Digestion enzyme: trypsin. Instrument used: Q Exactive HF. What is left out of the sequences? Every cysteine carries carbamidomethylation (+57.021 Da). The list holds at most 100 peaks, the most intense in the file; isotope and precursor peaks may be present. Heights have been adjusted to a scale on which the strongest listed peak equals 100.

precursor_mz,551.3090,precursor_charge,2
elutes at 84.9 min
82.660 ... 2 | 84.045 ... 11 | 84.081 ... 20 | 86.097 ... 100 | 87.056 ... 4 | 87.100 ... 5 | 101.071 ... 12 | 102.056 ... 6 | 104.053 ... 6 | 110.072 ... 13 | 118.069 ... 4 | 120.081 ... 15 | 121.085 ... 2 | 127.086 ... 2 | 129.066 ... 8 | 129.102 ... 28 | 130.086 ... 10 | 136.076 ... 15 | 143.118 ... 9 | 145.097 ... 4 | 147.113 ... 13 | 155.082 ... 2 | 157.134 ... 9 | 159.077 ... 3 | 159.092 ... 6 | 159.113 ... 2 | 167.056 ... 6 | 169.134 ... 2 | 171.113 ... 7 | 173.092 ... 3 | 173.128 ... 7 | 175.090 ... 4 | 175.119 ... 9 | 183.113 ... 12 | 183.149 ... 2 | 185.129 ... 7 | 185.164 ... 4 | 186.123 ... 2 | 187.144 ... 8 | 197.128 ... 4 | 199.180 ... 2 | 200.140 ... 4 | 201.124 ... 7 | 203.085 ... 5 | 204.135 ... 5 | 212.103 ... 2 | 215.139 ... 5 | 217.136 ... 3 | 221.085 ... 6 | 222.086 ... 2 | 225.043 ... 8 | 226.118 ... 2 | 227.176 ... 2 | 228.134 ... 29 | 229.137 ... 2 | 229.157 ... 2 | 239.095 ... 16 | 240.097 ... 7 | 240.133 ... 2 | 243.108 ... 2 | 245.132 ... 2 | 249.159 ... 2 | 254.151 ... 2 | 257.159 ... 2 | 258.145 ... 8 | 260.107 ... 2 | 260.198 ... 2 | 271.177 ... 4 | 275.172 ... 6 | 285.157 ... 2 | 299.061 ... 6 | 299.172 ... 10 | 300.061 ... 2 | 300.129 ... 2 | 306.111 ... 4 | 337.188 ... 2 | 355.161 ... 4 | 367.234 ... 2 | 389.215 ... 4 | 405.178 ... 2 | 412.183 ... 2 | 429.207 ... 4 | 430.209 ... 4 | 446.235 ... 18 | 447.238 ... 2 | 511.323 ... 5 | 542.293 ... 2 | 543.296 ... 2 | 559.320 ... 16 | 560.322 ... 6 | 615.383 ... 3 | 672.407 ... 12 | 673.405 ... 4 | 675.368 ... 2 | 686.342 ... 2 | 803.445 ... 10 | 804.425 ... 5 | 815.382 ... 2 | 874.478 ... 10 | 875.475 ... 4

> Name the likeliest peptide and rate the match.
GAVAMLLGNQK
Reliability: 99%
Other candidates: none found

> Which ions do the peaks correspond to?
immonium Q-NH3 at 84.05; immonium K-NH3 at 84.08; immonium L/I at 86.10; immonium N at 87.06; immonium L/I M+1 at 87.10; a2 at 101.07; immonium M at 104.05; b2 at 129.07; y1-H2O at 129.10; y1-NH3 at 130.09; internal AV-CO at 143.12; y1 at 147.11; internal AV at 171.11; internal AM-CO at 175.09; internal LL-CO at 199.18; a3 at 200.14; internal AM at 203.09; internal ML-CO at 217.14; internal LL at 227.18; b3 at 228.13; b3 M+1 at 229.14; internal NQ at 243.11; internal ML at 245.13; y2-H2O at 257.16; y2-NH3 at 258.15; a4 at 271.18; y2 at 275.17; internal LGN at 285.16; b4 at 299.17; internal GNQ at 300.13; y3 at 389.22; y4-NH3 at 429.21; b5 at 430.21; y4 at 446.24; y4 M+1 at 447.24; b6 at 543.30; y5 at 559.32; y5 M+1 at 560.32; y6 at 672.41; y6 M+1 at 673.41; y7 at 803.45; y8 at 874.48; y8 M+1 at 875.48

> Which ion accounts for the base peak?
m/z 86.097: immonium L/I, the immonium ion of leucine or isoleucine.

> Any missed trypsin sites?
The peptide contains none.

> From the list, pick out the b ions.
b2, b3, b4, b5 and b6.